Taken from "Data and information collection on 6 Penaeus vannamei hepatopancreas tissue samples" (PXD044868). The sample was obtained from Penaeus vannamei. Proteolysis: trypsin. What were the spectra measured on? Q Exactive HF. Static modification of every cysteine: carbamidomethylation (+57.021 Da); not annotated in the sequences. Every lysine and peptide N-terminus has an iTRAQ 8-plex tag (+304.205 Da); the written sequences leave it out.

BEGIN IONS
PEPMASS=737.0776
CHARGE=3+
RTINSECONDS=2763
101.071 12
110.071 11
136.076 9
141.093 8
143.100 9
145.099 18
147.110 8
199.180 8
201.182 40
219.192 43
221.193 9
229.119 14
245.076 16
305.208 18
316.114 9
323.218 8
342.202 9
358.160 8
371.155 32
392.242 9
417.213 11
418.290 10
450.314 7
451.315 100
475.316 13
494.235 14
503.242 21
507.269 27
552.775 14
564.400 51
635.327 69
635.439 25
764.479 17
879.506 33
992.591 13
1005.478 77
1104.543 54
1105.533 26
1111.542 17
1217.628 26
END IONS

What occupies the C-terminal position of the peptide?
Lysine, written K.

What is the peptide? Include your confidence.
{"SDQPTGDVLLDEALK": 0.99}

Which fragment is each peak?
101.071 imm Q | 229.119 int. LD | 245.076 int. DE | 316.114 int. DEA | 342.202 int. LLD | 358.160 int. LDE | 371.155 int. PTGD | 392.242 b1 | 451.315 y1 | 507.269 b2 | 564.400 y2 | 635.327 b3 | 635.439 y3 | 764.479 y4 | 879.506 y5 | 992.591 y6 | 1005.478 b7 | 1104.543 b8 | 1217.628 b9

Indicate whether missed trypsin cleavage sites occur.
No site was missed.

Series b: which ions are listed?
b1, b2, b3, b7, b8 and b9.